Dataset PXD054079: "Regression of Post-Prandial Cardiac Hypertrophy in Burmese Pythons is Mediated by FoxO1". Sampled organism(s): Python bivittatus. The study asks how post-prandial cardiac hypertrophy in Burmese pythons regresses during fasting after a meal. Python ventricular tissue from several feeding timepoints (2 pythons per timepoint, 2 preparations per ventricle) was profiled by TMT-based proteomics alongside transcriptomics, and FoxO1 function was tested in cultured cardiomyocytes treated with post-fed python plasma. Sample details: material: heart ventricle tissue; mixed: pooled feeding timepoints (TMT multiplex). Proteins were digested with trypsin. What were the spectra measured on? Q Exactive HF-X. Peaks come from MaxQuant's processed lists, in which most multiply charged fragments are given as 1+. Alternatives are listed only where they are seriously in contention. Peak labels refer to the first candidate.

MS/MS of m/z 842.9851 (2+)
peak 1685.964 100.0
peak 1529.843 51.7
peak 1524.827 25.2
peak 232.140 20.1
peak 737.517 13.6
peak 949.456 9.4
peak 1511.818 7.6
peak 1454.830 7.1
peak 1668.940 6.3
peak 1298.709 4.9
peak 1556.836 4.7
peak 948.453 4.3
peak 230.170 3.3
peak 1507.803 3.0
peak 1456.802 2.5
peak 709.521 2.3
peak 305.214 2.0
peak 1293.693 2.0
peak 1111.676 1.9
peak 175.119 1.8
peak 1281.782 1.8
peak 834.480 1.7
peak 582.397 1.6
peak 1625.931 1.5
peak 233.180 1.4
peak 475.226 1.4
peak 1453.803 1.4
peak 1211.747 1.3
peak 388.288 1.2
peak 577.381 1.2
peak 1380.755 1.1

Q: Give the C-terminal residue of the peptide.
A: It is arginine (R).

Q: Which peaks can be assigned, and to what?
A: y2 at 232.14; b1 at 737.52; y9 at 948.45; a1 at 709.52; whole tag at 305.21; b4 at 1111.68; y1 at 175.12; b6 at 1281.78; y5 at 475.23

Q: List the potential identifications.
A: [+304.2071]-K[+304.2071]PYNVAGDGR 99%

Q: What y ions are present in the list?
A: y1, y2, y5 and y9.

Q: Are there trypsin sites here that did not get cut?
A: No, none.

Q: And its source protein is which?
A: Titin (TTN, A0A9F5I8Y1), residues 28271 to 28280.

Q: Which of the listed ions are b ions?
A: b1, b4 and b6.